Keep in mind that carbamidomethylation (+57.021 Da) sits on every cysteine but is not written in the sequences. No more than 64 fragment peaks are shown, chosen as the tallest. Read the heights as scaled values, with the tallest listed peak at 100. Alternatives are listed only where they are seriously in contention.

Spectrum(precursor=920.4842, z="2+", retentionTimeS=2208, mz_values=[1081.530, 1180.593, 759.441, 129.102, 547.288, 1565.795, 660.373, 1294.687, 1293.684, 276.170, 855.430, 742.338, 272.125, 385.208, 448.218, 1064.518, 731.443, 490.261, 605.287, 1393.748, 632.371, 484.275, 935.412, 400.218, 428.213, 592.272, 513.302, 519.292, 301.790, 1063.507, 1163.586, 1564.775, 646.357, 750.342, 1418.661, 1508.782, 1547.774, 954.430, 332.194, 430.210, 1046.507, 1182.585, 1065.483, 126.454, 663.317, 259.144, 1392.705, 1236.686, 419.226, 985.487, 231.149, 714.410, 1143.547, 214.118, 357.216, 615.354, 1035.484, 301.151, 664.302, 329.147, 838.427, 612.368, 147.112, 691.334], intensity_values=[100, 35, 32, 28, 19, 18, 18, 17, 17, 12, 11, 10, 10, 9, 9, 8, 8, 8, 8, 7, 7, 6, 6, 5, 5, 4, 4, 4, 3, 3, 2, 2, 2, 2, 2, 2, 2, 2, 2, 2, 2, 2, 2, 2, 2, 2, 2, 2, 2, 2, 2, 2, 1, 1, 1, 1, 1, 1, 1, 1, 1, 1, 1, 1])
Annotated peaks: 147.112 [y1] | 332.194 [y3] | 419.226 [y4] | 490.261 [y5] | 605.287 [y6] | 742.338 [y7] | 855.430 [y8] | 428.213 [y8++] | 1081.530 [y10] | 1180.593 [y11] | 1293.684 [y12] | 1564.775 [y15] | 276.170 [b2] | 448.218 [b4] | 547.288 [b5] | 660.373 [b6] | 759.441 [b7] | 1508.782 [b14] | 1565.795 [b15] | 129.102 [y1-H2O] | 1063.507 [y10-H2O] | 1064.518 [y10-NH3] | 1163.586 [y11-NH3] | 259.144 [b2-NH3] | 430.210 [b4-H2O] | 484.275 [b9-H2O++] | 1547.774 [b15-H2O] | 838.427 [b16-H2O++] | 519.292 [a5] | 731.443 [a7] | 272.125 [internal GDV] | 301.151 [internal KGD] | 385.208 [internal GDVI] | 400.218 [internal KGDV] | 592.272 [internal PELHD] | 1294.687 [y12 isotope]
Hits:
  FKGDVIVPELHDASGQK, 75%
Measured neutral mass: 1838.954 Da

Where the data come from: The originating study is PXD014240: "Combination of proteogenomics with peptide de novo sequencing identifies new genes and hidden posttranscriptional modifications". The analysed material came from Sordaria macrospora. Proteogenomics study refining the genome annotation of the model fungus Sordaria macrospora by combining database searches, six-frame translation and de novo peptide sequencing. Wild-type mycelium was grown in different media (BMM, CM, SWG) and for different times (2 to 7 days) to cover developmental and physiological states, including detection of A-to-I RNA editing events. The sample: strain: R19027 (wild type); genotype: wild type; genome: PRJNA391581; material: mycelium; time: 7 days; medium: BMM liquid medium; method: trypsin digestion, pH 8. Protease for the digest: trypsin.